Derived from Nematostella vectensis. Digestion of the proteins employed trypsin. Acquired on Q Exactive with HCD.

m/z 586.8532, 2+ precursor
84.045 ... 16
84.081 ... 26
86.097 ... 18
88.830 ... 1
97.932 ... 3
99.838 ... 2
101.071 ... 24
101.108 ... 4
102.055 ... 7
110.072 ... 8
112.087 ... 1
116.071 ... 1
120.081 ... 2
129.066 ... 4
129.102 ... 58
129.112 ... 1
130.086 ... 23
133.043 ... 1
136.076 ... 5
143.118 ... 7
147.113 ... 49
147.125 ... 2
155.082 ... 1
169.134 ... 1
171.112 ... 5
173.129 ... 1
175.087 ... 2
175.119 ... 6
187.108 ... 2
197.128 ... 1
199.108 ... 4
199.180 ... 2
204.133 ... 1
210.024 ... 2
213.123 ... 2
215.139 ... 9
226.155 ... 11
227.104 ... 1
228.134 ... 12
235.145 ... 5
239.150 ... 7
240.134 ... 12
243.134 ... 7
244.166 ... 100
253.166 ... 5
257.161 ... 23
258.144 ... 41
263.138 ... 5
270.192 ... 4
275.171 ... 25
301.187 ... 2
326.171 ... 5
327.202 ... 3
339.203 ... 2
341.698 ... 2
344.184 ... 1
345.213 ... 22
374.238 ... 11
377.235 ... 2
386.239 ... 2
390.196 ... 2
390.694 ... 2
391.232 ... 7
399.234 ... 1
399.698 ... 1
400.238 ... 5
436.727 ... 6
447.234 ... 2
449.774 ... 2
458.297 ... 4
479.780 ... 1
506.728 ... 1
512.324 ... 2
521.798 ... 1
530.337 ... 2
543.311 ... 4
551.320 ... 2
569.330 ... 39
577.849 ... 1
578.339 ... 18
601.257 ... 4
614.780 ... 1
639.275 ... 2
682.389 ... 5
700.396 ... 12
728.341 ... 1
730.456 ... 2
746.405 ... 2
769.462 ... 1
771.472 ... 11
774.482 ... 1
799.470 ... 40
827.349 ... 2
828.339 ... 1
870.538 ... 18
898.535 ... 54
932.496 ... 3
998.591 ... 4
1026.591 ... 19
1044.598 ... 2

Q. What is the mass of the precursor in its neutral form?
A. That works out to 1171.692 Da: (m/z − 1.00728) × 2.

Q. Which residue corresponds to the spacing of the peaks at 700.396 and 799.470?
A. Gap 99.074: valine (V), residue mass 99.068.

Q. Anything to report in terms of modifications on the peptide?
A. Negative.

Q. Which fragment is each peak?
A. 147.11 -> y1 +K; 275.17 -> y2 +Q; 374.24 -> y3 +V; 774.48 -> y7; 270.19 -> b2 +IR; 399.23 -> b3 +E; 512.32 -> b4 +L; 700.40 -> b6 +TS; 799.47 -> b7 +V; 400.24 -> b7++; 898.54 -> b8 +V; 449.77 -> b8++; 1026.59 -> b9 +Q; 129.10 -> y1-H2O; 130.09 -> y1-NH3; 257.16 -> y2-H2O; 258.14 -> y2-NH3; 543.31 -> y5-NH3; 521.80 -> y9-NH3++; 253.17 -> b2-NH3; 682.39 -> b6-H2O; 341.70 -> b6-H2O++; 391.23 -> b7-H2O++; 771.47 -> a7; 870.54 -> a8; 577.85 -> precursor-H2O++; 578.34 -> precursor-NH3++; 326.17 -> int(ELT-H2O); 327.20 -> int(VVQ); 344.18 -> int(ELT); 84.05 -> immonium E-H2O; 84.08 -> immonium K-NH3; 86.10 -> immonium L/I; 101.07 -> immonium Q; 101.11 -> immonium K; 102.06 -> immonium E; 112.09 -> immonium R-NH3; 129.11 -> immonium R

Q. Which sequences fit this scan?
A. IRELTSVVQK
Match confidence: firm

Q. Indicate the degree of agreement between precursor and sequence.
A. Theoretical m/z 586.8535; mass error -0.5 ppm.

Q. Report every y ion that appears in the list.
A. y1, y2, y3 and y7.

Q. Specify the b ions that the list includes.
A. b2, b3, b4, b6, b7, b8 and b9.